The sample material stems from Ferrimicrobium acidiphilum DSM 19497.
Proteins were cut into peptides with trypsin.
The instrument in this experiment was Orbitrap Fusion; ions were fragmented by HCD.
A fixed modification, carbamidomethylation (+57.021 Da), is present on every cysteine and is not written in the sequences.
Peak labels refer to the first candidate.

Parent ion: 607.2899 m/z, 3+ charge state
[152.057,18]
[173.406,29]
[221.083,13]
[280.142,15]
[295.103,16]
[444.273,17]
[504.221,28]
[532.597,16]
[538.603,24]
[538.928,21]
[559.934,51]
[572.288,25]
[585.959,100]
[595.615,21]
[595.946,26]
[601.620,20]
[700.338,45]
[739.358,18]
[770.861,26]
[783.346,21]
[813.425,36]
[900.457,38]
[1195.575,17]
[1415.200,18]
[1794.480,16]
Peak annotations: y4 = 572.288; y5 +Q = 700.338; y6 +L = 813.425; y7 +S = 900.457; y12++ = 770.861; y13+++ +H = 559.934; b3 +AAH = 280.142; b7 = 783.346; b9++ +HS = 504.221; parent-CH4SO+++ = 585.959; parent-NH3+++ = 601.620
Rank 1: AAHEQVM(ox)HSLQYAYR [fairly confident, 90%]
Error: +0.4 ppm
Matched intensity: 60%
Cleavages seen: 7 of 14
Protein: Large ribosomal subunit protein bL20 (rplT, A0A0D8FT79)
Organism: Ferrimicrobium acidiphilum
Precursor neutral mass: 1818.848 Da